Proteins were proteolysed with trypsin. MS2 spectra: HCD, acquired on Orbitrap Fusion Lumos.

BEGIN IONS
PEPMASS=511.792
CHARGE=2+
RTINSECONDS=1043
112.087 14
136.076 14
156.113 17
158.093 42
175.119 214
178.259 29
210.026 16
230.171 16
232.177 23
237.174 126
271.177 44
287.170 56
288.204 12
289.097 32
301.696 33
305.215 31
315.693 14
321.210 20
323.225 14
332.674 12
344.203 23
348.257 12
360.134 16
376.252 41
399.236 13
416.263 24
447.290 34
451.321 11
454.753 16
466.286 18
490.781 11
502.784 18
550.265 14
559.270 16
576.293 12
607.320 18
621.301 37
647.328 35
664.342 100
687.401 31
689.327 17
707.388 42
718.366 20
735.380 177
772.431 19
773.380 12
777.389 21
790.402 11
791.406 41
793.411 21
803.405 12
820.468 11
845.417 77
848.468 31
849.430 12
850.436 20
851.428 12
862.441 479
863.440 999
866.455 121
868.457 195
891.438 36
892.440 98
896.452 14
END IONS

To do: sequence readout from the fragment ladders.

Precursor at m/z 511.792 and 2+, hence neutral mass 1021.569 Da.

y series from the C-terminal end, starting value H2O + H+ (19.018):
y1 175.119: +156.101 = R
y2 288.204: +113.085 = L/I
y? 416.263: +128.059 = a gap that could be Q, or A + G
y? 576.293: +160.030 = C(+57.02)
y? 647.328: +71.035 = A
Delta (MH+ - last y): 375.25 = A with the terminal +304.21

b-ion series, N-terminus onward, starting at 1.007 (a proton):
b1 376.252: +375.245 = A with the terminal +304.21
b2 447.290: +71.038 = A
b3 607.320: +160.030 = C(+57.02)
b4 664.342: +57.022 = G
b5 735.380: +71.038 = A
b6 848.468: +113.088 = L/I
Last b ion to MH+ minus water: 156.10 = R

For the matched peptide, (tmtpro)-AAC(cam)GALR, the calculated mass is 1021.566 Da. The masses do not tell L from I, so that choice is not read from the ladders.

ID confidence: confident, 99%
Annotated peaks: [(112.087, "imm R-NH3"), (158.093, "y_1-NH3"), (175.119, "y_1"), (271.177, "y_2-NH3"), (288.204, "y_2"), (289.097, "internal AC(cam)G"), (305.215, "intact tag"), (348.257, "a_1"), (360.134, "internal AC(cam)GA"), (376.252, "b_1"), (399.236, "y_4-NH3"), (416.263, "y_4"), (447.290, "b_2"), (502.784, "parent-H2O^2+"), (559.270, "y_5-NH3"), (576.293, "y_5"), (607.320, "b_3"), (647.328, "y_6"), (664.342, "b_4"), (707.388, "a_5"), (735.380, "b_5"), (820.468, "a_6"), (848.468, "b_6")]